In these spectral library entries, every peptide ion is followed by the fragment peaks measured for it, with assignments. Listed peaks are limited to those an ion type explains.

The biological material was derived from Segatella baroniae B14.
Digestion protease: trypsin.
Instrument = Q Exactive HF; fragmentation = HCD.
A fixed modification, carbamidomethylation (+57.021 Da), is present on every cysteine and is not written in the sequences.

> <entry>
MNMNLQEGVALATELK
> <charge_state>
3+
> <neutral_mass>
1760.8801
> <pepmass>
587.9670
ProductMz|Relative (%)|label
129.102|19|y1-H2O
130.086|8|y1-NH3
147.113|12|y1
157.133|16|int(AL-CO)
185.129|11|int(AL)
228.134|8|int(NL)
231.097|8|int(TE)
246.090|33|b2
258.108|6|int(QE)
260.197|25|y2
284.124|10|int(ATE-H2O)
302.134|10|int(ATE)
359.173|7|int(MNL)
371.233|9|y3-H2O
377.131|8|b3
389.239|9|y3
415.219|9|int(LATE)
473.220|9|int(NMNL)
474.147|6|b4-NH3
490.287|31|y4
491.174|25|b4
543.317|9|y5-H2O
561.324|76|y5
604.258|28|b5
674.408|56|y6
715.288|11|b6-NH3
732.314|9|b6
745.445|100|y7
844.513|10|y8
901.353|15|b8-NH3
901.537|27|y9
918.380|17|b8
1030.576|17|y10
Match confidence: almost certain, 99%

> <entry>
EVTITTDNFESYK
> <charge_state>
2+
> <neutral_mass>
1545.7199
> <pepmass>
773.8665
ProductMz|Relative (%)|label
129.102|30|y1-H2O
136.076|89|imm(Y)
147.113|35|y1
201.123|67|a2
229.118|31|b2
312.154|57|b3-H2O
330.166|26|b3
902.387|22|y7
1003.440|46|y8
1104.483|100|y9
1318.614|26|y11
Match confidence: almost certain, 99%

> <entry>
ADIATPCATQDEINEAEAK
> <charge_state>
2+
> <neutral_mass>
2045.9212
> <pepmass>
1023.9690
ProductMz|Relative (%)|label
173.092|7|int(AT)
218.150|7|y2
258.090|9|int(PC)
300.156|21|b3
329.130|7|int(PCA)
371.193|12|b4
418.230|7|y4
430.176|5|int(ATPC)
444.248|4|a5
454.230|9|b5-H2O
472.241|11|b5
547.274|4|y5
661.317|15|y6
673.261|7|int(PCATQD)
779.348|7|y14-H2O²⁺
788.353|51|y14²⁺
838.877|10|y15²⁺
865.390|4|y16-H2O²⁺
903.446|12|y8
1018.470|14|y9
1129.504|5|y10-NH3
1146.530|10|y10
1247.577|22|y11
1318.615|18|y12
1478.647|10|y13
1557.693|6|y14-H2O
1558.678|8|y14-NH3
1575.700|100|y14
1676.748|9|y15
Match confidence: almost certain, 99%

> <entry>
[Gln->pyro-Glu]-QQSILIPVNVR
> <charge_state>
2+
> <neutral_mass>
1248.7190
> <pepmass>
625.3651
ProductMz|Relative (%)|label
87.056|1|imm(N)
173.128|8|int(SI-CO)
175.119|4|y1
199.180|2|int(IL-CO)
201.123|2|int(SI)
212.103|2|a2
222.087|2|b2-H2O
227.175|2|int(IL)
240.097|10|b2
292.679|2|y5²⁺
309.119|10|b3-H2O
311.170|3|int(PVN)
314.207|2|int(SIL)
327.129|20|b3
371.203|3|y3-NH3
388.230|2|y3
410.239|2|int(PVNV)
412.218|21|a4
422.202|22|b4-H2O
440.213|38|b4
553.298|9|b5
567.324|5|y5-NH3
584.350|100|y5
697.435|29|y6
810.518|35|y7
923.603|2|y8
Match confidence: almost certain, 99%

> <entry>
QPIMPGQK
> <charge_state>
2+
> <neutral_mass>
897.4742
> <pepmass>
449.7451
ProductMz|Relative (%)|label
70.066|57|imm(P)
84.045|12|imm(Q-NH3)
84.081|23|imm(K-NH3)
86.097|90|imm(L/I)
101.071|12|a1
104.053|11|imm(M)
129.103|38|y1-H2O
130.087|21|y1-NH3
147.113|29|y1
208.108|24|b2-H2O
209.092|20|b2-NH3
258.145|10|y2-NH3
275.173|5|y2
283.140|18|int(PGQ)
321.192|5|b3-H2O
322.176|10|b3-NH3
332.193|12|y3
429.246|100|y4
440.740|52|prec-H2O²⁺
452.233|17|b4-H2O
560.287|17|y5
606.307|12|b6-H2O
734.367|6|b7-H2O
Match confidence: almost certain, 99%